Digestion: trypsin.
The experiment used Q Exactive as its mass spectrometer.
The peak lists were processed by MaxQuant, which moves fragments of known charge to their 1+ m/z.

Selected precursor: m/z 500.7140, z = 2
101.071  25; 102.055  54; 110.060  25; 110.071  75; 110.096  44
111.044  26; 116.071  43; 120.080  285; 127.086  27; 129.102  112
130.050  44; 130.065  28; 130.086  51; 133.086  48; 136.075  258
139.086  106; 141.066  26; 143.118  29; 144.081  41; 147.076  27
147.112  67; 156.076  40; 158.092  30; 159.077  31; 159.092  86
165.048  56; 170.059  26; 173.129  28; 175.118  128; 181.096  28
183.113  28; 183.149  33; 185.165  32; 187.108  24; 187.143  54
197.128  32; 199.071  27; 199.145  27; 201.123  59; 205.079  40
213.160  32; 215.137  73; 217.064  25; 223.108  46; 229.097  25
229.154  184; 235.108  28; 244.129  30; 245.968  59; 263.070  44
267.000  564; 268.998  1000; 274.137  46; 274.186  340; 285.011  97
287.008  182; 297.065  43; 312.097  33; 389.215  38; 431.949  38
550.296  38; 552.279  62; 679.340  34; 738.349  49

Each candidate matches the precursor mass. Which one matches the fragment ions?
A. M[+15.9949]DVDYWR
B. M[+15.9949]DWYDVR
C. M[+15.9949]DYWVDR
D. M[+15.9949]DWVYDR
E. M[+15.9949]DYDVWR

B, which is M[+15.9949]DWYDVR. The counts of b and y ions that match are 3 for A, 6 for B, 4 for C, 4 for D and 3 for E.

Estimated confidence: confident
Fragment assignments:
175.118  y1
274.186  y2
389.215  y3
552.279  y4
738.349  y5
263.070  b2
158.092  y1-NH3
199.071  b2-CH4SO
136.075  imm Y
159.092  imm W